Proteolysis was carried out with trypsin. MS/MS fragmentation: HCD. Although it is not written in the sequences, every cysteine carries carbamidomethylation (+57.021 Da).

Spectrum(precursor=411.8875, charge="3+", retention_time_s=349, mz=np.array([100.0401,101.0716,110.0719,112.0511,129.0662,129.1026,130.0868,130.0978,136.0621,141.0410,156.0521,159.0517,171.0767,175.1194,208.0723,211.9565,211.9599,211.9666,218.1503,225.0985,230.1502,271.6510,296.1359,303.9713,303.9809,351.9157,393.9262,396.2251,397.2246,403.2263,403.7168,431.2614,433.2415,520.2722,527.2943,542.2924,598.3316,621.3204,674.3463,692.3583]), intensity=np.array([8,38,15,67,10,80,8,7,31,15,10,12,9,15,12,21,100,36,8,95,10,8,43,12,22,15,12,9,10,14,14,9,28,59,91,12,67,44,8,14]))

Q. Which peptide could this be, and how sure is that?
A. KTPSQATSSQAK
Assignment confidence: high

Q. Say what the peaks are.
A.
218.1503  y2
433.2415  y4
520.2722  y5
621.3204  y6
692.3583  y7
230.1502  b2
542.2924  b5
271.6510  b5²⁺
129.1026  y1-H2O
130.0868  y1-NH3
674.3463  y7-H2O
396.2251  b4-H2O
101.0716  immonium Q